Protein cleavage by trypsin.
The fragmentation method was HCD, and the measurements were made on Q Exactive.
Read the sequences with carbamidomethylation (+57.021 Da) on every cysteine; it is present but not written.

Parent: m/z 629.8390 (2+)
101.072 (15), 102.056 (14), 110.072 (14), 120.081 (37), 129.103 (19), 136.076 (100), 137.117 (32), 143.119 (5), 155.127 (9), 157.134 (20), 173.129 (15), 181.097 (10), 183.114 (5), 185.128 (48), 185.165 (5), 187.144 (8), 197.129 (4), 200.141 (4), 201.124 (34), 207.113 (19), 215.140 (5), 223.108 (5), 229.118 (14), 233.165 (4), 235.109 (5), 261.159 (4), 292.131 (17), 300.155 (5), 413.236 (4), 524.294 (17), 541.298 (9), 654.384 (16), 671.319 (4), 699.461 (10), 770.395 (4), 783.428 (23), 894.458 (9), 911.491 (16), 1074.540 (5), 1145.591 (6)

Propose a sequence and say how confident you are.
LAYQELQIDR[+10.0083]
Estimated confidence: 99%
Other contenders: nothing close

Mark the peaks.
101.072 is immonium Q, 102.056 is immonium E, 136.076 is immonium Y, 157.134 is a2, 185.128 is b2, 201.124 is internal-ID-CO, 207.113 is internal-AY-CO, 229.118 is internal-ID, 235.109 is internal-AY, 292.131 is internal-YQ, 300.155 is y2, 413.236 is y3, 541.298 is y4, 654.384 is y5, 783.428 is y6, 894.458 is y7-NH3, 911.491 is y7, 1074.540 is b9, 1145.591 is y9

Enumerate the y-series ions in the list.
y2, y3, y4, y5, y6, y7 and y9.

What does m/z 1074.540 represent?
The peak at m/z 1074.540 comes from b9, that is, the first 9 residues (LAYQELQID), charge 1+.